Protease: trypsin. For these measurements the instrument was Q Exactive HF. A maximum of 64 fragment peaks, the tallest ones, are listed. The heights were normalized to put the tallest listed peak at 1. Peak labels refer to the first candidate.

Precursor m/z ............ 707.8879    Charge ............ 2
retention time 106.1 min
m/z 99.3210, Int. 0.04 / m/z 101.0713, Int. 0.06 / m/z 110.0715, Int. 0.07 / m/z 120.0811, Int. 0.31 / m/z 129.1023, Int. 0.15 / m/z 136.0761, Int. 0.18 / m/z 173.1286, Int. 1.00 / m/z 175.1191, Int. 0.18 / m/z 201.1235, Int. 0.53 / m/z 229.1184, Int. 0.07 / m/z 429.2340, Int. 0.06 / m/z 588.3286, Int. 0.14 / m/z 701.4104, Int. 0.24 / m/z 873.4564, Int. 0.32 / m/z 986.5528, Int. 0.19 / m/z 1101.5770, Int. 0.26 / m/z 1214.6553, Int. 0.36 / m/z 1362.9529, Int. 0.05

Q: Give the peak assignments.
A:
175.1191 y1+ +R
588.3286 y5+
701.4104 y6+ +L
873.4564 y8+ +GD
986.5528 y9+ +L
1101.5770 y10+ +D
1214.6553 y11+ +L
201.1235 b2+ +TV
429.2340 b4+ +LD
173.1286 a2+
229.1184 internal LD

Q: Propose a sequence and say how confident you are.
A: TVLDLGDLGLGWR
Certainty: firm, 99%
Other possibilities: none close

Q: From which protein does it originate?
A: Aminotransferase (PWF71_11545, A0AAJ5SK74, Microbacterium maritypicum), residues 224 to 236; the same sequence is also encoded elsewhere (other genes: 3).

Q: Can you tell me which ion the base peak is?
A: m/z 173.1286 is labelled a2+, which refers to the first 2 residues (TV), charge 1+, minus CO.

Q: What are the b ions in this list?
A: b2 and b4.